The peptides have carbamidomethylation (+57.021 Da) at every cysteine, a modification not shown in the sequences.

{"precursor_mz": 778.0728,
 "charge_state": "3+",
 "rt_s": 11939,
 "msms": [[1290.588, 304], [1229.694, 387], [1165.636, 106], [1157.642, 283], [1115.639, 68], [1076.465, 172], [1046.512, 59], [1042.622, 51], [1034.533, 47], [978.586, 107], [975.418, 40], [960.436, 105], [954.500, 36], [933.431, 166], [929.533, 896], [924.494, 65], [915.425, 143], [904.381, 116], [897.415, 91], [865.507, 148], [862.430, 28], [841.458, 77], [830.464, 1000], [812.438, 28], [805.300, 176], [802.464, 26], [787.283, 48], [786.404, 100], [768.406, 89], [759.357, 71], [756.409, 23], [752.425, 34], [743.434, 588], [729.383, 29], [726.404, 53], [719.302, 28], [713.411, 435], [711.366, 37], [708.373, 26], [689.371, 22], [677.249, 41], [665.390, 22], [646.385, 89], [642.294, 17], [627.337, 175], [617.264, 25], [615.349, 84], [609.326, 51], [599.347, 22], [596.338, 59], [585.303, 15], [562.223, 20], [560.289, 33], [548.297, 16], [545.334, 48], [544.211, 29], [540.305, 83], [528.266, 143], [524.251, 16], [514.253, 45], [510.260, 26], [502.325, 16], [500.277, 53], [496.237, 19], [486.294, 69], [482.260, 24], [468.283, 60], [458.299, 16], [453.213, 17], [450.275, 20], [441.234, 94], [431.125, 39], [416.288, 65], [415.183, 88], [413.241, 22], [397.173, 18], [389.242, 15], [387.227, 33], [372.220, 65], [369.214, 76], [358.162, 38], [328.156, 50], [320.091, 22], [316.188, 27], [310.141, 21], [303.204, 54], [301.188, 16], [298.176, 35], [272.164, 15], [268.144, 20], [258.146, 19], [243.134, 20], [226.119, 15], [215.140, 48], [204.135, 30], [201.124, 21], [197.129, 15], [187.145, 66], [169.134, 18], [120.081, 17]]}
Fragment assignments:
mz,ion
204.135,y2 +GK
303.204,y3 +V
416.288,y4 +I
545.334,y5 +E
646.385,y6 +T
743.434,y7 +P
372.220,y7++
830.464,y8 +S
929.533,y9 +V
1042.622,y10 +I
1157.642,y11 +D
215.140,b2 +TL
316.188,b3 +T
387.227,b4 +A
486.294,b5 +V
729.383,b7 +QD
786.404,b8 +G
933.431,b9 +M[Oxidation]
1046.512,b10 +L
1290.588,b12 +ED
726.404,y7-NH3
197.129,b2-H2O
298.176,b3-H2O
369.214,b4-H2O
468.283,b5-H2O
596.338,b6-H2O
711.366,b7-H2O
915.425,b9-H2O
187.145,a2
458.299,a5
243.134,internal LE
272.164,internal TAV
320.091,internal DGM[Oxidation]
358.162,internal LED
415.183,internal SPTE
441.234,internal PTEI
540.305,internal PTEIV
Leading candidate: TLTAVQDGM[Oxidation]LEDIVSPTEIVGK
Assignment confidence: 99%
Competing matches: nothing close
Modified residues: oxidation on M9; Molecular formula: C100H170N24O37S; Calculated monoisotopic mass: 2331.1879 Da; Matched intensity: 56%; Bonds covered: 18 of 21; Organism: Toxoplasma gondii; Measured neutral mass: 2331.197 Da; Order not shown by the fragments: T1-L2, Q6-D7, G21-K22

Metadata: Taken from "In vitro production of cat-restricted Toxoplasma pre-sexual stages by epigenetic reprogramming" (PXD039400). The study covers Homo sapiens and Toxoplasma gondii RH. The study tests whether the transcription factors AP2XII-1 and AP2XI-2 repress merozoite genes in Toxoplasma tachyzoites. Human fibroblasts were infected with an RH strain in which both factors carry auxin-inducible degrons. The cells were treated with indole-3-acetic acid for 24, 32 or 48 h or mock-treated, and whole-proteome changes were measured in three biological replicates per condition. enzyme=trypsin. Instrument | Q Exactive HF.